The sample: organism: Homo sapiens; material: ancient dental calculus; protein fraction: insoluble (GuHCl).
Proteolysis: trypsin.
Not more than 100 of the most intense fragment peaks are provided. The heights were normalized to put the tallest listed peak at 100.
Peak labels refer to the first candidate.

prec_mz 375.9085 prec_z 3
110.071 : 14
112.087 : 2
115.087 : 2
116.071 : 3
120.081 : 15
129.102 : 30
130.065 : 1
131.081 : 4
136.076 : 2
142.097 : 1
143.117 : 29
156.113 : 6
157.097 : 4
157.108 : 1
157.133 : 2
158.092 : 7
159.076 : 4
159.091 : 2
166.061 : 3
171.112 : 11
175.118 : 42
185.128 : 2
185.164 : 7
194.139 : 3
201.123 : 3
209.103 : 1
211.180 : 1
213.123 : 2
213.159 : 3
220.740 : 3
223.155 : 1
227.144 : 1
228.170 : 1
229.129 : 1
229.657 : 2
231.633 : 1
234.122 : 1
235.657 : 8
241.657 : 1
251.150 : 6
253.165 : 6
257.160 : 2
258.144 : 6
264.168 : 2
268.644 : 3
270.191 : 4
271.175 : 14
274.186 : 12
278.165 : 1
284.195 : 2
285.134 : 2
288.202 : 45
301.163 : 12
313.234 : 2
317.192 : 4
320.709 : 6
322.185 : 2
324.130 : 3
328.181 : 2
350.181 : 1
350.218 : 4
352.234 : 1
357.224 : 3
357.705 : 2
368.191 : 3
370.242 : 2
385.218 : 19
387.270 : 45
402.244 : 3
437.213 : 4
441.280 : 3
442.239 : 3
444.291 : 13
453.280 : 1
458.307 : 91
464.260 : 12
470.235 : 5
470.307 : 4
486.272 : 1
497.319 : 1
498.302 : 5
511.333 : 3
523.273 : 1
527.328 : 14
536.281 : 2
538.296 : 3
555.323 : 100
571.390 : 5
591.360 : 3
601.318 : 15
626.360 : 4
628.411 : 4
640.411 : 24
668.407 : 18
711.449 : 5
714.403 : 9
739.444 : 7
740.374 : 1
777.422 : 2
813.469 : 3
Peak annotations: {"175.118": "y1+ +R", "288.202": "y2+ +I", "387.270": "y3+ +V", "194.139": "y3++", "458.307": "y4+ +A", "229.657": "y4++", "571.390": "y5+ +I", "628.411": "y6+ +G", "270.191": "b2+ +LR", "385.218": "b3+ +D", "498.302": "b4+ +I", "555.323": "b5+ +G", "278.165": "b5++", "668.407": "b6+ +I", "739.444": "b7+ +A", "157.108": "y1-H2O+", "158.092": "y1-NH3+", "271.175": "y2-NH3+", "370.242": "y3-NH3+", "441.280": "y4-NH3+", "253.165": "b2-NH3+", "368.191": "b3-NH3+", "538.296": "b5-NH3+", "357.224": "a3+", "470.307": "a4+", "527.328": "a5+", "640.411": "a6+", "711.449": "a7+", "143.117": "int(IG-CO)", "157.133": "int(IA-CO)", "171.112": "int(IG)", "185.128": "int(IA)", "185.164": "int(VI-CO)", "213.159": "int(VI)", "284.195": "int(IGI)", "442.239": "int(RDIG)", "112.087": "immonium R-NH3"}
Candidate sequences:
1) LRDIGIAVIR [99%]
Monoisotopic mass: 1124.7030 Da | Neutral mass: 1124.704 Da
Probably mixed in: GVSAVIHFAAR (3+), giving b2+ 157.097, y3+ 317.192, y4+ 464.260, y5+ 601.318, y6+ 714.403, y7+ 813.469